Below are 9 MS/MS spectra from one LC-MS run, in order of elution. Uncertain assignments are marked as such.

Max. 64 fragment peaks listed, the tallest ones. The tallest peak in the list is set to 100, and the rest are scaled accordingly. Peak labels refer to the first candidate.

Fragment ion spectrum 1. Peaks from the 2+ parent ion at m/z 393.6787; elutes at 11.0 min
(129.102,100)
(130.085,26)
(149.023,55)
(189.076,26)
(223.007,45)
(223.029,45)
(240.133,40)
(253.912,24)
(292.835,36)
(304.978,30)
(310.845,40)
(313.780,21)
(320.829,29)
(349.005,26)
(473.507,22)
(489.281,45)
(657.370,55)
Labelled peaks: nothing assigned
Proposed peptides: no reliable match
Neutral mass: 785.343 Da

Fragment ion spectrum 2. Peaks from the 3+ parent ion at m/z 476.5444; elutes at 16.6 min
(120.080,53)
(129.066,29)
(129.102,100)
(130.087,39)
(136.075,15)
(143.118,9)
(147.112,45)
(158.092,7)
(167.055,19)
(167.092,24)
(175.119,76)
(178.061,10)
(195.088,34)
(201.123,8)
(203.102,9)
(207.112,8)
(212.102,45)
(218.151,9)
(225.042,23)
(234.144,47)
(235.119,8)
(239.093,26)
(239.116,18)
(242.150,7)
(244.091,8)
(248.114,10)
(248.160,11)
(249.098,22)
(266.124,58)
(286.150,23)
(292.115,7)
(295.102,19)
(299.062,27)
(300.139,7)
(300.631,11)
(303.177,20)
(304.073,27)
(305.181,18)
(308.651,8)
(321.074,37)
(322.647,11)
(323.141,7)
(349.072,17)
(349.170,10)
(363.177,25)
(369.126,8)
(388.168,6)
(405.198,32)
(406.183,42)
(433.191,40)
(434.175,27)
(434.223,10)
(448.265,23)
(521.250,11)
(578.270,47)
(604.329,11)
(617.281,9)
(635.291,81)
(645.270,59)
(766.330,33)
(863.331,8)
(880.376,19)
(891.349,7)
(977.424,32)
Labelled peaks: y1+ (175.119), y2+ (303.177), y3+ (434.223), y4+ (521.250), y5+ (578.270), y6+ (635.291), y7+ (766.330), y8+ (880.376), y9+ (977.424), y1-NH3+ (158.092), y6-H2O+ (617.281), b2-H2O+ (239.116), b4-H2O+ (433.191), b4-NH3+ (434.175), b6-NH3+ (645.270), b6-H2O++ (322.647), b6-NH3++ (323.141), b7-H2O++ (388.168), a3+ (286.150), internal GHPN (406.183)
Proposed peptides:
1) QQGHPNMGGSMQR | 99%
PTMs: none
Chemical formula: C55H90N22O19S2
Mass error: -5.6 ppm
Bond coverage: 9 of 12
Neutral mass: 1426.611 Da

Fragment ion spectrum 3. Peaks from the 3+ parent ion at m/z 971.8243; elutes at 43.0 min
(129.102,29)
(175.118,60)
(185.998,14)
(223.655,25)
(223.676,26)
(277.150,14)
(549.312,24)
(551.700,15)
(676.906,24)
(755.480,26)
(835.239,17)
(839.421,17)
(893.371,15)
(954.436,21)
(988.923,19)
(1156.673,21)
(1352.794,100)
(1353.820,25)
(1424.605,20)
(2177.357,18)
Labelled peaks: y1+ (175.118), y6+ (755.480), y9+ (1156.673), y11+ (1352.794), y11++ (676.906), b12+ (1424.605)
Proposed peptides:
1) VYREDETATEETHPVSWKPEIIKR | 60%
2) something unlisted | 40%
Neutral mass: 2912.451 Da

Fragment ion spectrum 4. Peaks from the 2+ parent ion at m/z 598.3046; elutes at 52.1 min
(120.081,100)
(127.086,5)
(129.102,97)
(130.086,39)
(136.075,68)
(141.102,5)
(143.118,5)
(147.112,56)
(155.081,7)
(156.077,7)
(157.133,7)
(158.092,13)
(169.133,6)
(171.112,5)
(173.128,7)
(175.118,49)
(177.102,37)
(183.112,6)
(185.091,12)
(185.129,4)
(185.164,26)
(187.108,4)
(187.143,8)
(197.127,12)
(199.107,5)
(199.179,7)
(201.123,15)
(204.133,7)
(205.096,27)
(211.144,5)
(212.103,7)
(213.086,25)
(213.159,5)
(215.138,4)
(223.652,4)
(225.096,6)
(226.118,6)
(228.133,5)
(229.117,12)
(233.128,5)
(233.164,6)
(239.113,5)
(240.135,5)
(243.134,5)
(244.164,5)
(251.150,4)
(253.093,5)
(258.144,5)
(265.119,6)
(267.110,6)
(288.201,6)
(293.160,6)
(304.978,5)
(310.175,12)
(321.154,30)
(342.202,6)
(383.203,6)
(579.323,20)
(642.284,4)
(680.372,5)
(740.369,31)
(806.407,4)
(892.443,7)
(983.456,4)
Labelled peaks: nothing assigned
Proposed peptides: not identified
Neutral mass: 1194.595 Da

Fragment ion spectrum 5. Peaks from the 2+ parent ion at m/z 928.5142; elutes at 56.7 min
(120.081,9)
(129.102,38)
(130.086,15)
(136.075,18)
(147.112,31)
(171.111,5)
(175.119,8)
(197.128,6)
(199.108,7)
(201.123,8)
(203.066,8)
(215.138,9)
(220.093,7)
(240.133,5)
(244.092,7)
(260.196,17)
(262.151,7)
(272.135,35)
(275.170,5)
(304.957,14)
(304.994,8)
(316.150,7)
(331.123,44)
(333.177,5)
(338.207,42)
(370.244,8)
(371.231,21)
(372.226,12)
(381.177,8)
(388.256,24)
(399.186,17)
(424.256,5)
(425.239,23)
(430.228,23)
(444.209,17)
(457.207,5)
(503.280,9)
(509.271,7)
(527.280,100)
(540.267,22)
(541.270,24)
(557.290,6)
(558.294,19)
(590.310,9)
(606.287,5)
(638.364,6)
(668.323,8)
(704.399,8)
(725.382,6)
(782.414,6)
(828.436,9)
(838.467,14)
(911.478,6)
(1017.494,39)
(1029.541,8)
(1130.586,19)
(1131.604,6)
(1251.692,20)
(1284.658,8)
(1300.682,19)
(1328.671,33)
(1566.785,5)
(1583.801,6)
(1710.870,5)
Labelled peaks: nothing assigned
Proposed peptides: unidentified
Neutral mass: 1855.014 Da

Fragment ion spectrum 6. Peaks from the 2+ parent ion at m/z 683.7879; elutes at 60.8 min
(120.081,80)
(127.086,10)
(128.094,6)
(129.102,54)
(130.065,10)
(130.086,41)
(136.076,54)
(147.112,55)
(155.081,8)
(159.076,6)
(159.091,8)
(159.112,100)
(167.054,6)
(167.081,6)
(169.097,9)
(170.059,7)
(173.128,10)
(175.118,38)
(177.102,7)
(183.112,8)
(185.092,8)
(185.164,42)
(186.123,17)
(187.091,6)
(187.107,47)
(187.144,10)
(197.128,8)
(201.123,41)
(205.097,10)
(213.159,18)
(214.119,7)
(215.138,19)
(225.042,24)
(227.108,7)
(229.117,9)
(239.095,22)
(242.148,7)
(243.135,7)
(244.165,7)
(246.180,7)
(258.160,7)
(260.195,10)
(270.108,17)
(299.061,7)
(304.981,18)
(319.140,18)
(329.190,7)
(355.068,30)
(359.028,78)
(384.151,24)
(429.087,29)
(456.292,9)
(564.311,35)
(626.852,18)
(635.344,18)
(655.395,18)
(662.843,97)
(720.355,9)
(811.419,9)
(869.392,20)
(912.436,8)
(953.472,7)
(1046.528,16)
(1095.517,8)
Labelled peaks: nothing assigned
Proposed peptides: unassigned
Neutral mass: 1365.561 Da

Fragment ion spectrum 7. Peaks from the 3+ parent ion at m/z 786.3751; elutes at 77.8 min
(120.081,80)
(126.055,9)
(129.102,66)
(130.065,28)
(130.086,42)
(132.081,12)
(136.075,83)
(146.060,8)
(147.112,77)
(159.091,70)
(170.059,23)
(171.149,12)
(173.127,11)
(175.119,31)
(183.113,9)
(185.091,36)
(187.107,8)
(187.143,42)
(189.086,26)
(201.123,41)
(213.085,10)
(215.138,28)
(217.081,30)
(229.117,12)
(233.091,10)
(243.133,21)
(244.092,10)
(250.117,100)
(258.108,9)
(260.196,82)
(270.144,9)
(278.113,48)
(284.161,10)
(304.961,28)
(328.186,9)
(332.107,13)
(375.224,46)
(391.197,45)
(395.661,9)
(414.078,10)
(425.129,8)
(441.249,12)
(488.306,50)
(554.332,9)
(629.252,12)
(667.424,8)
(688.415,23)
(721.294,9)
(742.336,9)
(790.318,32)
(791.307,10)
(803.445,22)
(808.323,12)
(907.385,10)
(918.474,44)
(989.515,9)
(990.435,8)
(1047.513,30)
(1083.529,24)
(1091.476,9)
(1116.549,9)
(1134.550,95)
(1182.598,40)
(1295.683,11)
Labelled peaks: nothing assigned
Proposed peptides: no reliable match
Neutral mass: 2356.103 Da
Some peaks fit a peptide that may have been co-isolated: NYIVEDGDIIFFK (2+), giving y1+ (147.112), b2+ (278.113), b3+ (391.197), y3+ (441.249), y4+ (554.332), y9+ (1083.529), y10+ (1182.598), y11+ (1295.683)

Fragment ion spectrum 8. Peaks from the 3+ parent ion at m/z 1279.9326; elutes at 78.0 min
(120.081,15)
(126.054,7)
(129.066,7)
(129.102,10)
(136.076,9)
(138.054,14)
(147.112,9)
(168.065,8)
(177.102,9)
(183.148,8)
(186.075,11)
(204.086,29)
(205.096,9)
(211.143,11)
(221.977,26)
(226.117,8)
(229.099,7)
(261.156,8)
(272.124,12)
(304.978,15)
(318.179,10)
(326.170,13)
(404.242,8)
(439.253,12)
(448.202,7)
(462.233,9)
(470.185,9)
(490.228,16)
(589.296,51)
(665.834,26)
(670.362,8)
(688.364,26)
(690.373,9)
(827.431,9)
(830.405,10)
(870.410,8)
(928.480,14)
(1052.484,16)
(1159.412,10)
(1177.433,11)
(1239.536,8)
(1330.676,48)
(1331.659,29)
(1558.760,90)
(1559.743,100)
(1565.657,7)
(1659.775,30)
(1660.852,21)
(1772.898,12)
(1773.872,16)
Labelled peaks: nothing assigned
Proposed peptides: unassigned
Neutral mass: 3836.776 Da

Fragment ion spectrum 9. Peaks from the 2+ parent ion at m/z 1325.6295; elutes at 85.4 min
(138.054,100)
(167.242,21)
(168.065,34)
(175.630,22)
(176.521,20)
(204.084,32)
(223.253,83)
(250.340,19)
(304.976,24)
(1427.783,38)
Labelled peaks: y13+ (1427.783)
Proposed peptides:
1) AFEQPQEYDDPNATISNILSELR | 60%
2) something unlisted | 40%
Neutral mass: 2649.244 Da

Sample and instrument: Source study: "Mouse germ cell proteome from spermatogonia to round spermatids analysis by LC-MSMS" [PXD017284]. The sample was prepared from Mus musculus. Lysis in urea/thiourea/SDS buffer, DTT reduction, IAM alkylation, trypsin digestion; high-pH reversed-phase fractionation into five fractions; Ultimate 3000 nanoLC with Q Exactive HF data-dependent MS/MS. Experimental condition: material: male germ cells; fraction: fraction 2. The protein sample was treated with trypsin for digestion. Acquisition details: instrument Q Exactive HF, fragmentation HCD.